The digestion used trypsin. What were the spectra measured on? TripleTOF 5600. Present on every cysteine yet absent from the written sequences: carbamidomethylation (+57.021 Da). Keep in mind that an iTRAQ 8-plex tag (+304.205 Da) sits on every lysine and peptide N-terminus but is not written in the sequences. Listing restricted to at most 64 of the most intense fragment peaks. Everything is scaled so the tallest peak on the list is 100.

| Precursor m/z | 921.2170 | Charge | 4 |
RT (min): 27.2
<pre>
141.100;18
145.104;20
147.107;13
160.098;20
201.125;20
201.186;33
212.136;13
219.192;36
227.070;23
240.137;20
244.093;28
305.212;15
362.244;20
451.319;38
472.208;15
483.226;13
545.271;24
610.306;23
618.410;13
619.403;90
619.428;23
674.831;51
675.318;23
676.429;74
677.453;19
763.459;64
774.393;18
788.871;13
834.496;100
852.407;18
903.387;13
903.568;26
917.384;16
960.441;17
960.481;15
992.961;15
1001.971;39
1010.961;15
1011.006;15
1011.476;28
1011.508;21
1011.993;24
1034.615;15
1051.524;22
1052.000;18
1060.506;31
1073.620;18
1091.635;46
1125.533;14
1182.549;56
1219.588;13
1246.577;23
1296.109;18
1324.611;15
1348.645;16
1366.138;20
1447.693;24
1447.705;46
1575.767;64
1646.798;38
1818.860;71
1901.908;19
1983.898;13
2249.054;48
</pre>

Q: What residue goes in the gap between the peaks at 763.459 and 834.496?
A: The interval measures 71.037 and matches alanine (A), residue mass 71.037.

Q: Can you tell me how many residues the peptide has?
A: 31 residues in total.

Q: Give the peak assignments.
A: {"451.319": "y1+", "619.403": "y3+", "676.429": "y4+", "763.459": "y5+", "834.496": "y6+", "1034.615": "y8+", "1091.635": "y9+", "1219.588": "b9+", "610.306": "b9++", "1348.645": "b10+", "674.831": "b10++", "1447.705": "b11+", "1575.767": "b12+", "1646.798": "b13+", "852.407": "b14++", "1818.860": "b15+", "960.441": "b16++", "1010.961": "b17++", "1060.506": "b18++", "2249.054": "b19+", "1182.549": "b20++", "1246.577": "b21++", "1296.109": "b22++", "1324.611": "b23++", "1073.620": "y9-H2O+", "1901.908": "b16-H2O+", "1001.971": "b17-H2O++", "1051.524": "b18-H2O++", "1052.000": "b18-NH3++", "1366.138": "b24-H2O++", "201.125": "internal-TV", "244.093": "internal-DQ", "305.212": "whole tag"}

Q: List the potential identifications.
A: GTGGNQREDEVQAGDTTVEDQVGTVASGPAK, probability 99%

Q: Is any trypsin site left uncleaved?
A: The sequence shows 1: after R7.

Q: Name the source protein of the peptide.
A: Leucine-rich repeat flightless-interacting protein 1 (Lrrfip1, Q3UZ39), residues 402 to 432.